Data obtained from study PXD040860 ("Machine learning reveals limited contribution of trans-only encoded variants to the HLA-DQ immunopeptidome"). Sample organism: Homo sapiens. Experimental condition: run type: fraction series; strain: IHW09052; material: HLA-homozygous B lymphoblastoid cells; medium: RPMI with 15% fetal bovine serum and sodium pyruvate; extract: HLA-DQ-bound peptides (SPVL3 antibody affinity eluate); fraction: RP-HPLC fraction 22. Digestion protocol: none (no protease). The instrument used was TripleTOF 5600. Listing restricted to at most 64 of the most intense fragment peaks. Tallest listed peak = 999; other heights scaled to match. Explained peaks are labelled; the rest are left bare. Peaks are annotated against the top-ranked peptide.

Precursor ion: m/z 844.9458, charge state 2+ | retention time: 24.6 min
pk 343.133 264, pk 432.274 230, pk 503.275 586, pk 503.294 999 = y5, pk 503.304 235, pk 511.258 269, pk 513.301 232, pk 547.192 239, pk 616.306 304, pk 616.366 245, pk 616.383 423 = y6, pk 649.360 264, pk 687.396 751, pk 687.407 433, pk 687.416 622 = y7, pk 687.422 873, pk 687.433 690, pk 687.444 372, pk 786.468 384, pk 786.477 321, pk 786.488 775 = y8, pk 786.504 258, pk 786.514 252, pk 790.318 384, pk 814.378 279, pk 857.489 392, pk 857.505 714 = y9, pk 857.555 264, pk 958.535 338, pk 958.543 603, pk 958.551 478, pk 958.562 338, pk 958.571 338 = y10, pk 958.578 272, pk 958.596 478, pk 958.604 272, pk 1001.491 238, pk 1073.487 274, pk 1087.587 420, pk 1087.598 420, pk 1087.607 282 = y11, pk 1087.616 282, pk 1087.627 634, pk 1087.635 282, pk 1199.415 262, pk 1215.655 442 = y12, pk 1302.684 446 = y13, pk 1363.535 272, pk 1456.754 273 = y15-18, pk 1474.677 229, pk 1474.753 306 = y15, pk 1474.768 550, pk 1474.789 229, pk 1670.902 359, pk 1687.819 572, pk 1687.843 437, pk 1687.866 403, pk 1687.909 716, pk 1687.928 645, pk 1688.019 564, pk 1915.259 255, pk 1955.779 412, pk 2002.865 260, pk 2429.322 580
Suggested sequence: ITGDSQETAVAIASRLG (prob. 0.99)
Monoisotopic mass: 1687.8741 Da | Error: +1.8 ppm | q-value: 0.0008 | From protein: Calcium-transporting ATPase type 2C member 1 (ATP2C1, P98194) | Taxon: Homo sapiens | Precursor neutral mass: 1687.877 Da | Order taken from the database: I1-T2, G3-D4, A13-G17